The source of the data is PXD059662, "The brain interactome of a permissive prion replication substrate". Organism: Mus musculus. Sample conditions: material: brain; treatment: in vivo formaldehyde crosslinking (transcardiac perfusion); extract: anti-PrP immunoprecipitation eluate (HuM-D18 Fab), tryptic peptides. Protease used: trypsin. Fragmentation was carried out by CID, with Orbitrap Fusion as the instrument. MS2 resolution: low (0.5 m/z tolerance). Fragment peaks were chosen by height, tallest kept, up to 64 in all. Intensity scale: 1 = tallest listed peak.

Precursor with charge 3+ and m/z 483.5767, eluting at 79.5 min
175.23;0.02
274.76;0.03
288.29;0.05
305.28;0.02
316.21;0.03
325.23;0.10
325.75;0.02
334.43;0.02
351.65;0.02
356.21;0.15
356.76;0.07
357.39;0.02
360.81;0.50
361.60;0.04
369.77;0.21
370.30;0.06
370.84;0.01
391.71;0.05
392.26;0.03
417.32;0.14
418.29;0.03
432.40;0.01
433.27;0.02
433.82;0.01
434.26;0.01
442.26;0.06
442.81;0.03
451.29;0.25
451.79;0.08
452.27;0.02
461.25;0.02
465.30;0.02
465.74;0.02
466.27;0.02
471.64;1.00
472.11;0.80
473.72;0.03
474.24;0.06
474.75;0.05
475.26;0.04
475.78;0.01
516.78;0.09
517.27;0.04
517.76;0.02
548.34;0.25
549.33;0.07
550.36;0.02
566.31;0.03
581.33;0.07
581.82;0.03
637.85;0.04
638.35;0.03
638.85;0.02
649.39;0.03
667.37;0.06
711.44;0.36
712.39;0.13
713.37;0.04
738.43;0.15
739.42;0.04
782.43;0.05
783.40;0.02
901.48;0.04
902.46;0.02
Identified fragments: y(2) = 288.29, y(5)²⁺ = 356.21, b(5)-H2O²⁺ = 360.81, b(5)²⁺ = 369.77, y(6)²⁺ = 391.71, b(1) = 392.26, y(3) = 417.32, y(3) M+1 = 418.29, a(2) or b(6)²⁺ = 451.29, b(7)²⁺ = 516.78, y(4) = 548.34, y(4) M+1 = 549.33, b(3) = 566.31, b(8)²⁺ = 581.33, b(9)²⁺ = 637.85, b(4)-H2O = 649.39, b(4) = 667.37, y(5) = 711.44, y(5) M+1 = 712.39, b(5) = 738.43, b(5) M+1 = 739.42, y(6) = 782.43, y(6) M+1 = 783.40, b(6) = 901.48, b(6) M+1 = 902.46
Potential peptides:
#1 (itraq8)-SSSTAYMELR (very strong, 99%)
Formula: C54[13C]7H101N16[15N]O21S
Share of listed intensity explained: 49%
Backbone bonds with an ion: 8 of 9
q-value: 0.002
Observed mass: 1447.708 Da